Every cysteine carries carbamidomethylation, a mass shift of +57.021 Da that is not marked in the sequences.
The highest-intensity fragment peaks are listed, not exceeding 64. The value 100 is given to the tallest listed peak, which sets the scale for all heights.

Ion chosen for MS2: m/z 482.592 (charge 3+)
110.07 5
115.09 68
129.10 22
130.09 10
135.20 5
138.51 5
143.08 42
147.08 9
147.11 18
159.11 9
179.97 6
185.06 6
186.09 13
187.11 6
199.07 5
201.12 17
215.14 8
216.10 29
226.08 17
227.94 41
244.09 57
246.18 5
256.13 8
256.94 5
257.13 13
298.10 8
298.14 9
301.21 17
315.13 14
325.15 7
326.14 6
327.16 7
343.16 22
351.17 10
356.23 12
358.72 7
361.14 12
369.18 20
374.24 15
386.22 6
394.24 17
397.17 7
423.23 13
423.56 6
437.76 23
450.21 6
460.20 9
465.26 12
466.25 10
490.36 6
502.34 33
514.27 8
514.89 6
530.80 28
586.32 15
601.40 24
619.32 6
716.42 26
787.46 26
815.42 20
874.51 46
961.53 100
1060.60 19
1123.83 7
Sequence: AANEVSSADVKQVK - almost certain, 99%
PTMs: none | Molecular formula: C60H104N18O23 | Monoisotopic mass: 1444.7522 Da | Matched intensity: 71% | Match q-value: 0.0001 | Precursor neutral mass: 1444.754 Da
Fragment matches: 115.09 -> a(2) | 129.10 -> y(1)-H2O | 130.09 -> y(1)-NH3 | 143.08 -> b(2) | 147.11 -> y(1) | 159.11 -> int. VS-CO | 186.09 -> int. AN | 187.11 -> int. VS | 216.10 -> int. NE-CO | 226.08 -> int. NE-H2O | 244.09 -> int. NE | 246.18 -> y(2) | 257.13 -> b(3) | 301.21 -> y(5)++ | 315.13 -> int. ANE | 325.15 -> int. NEV-H2O | 343.16 -> int. NEV | 358.72 -> y(6)++ | 361.14 -> int. SSAD | 374.24 -> y(3) | 394.24 -> y(7)++ | 437.76 -> y(8)++ | 502.34 -> y(4) | 530.80 -> y(10)++ | 586.32 -> y(11)-H2O++ | 601.40 -> y(5) | 716.42 -> y(6) | 787.46 -> y(7) | 874.51 -> y(8) | 961.53 -> y(9) | 1060.60 -> y(10)

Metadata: Species listed for the study: Mus musculus and Heterocephalus glaber. Sample details: extract: in-gel tryptic digest. Protein cleavage by trypsin. Peptides were fragmented with HCD and the spectra were recorded on Orbitrap Exploris 480.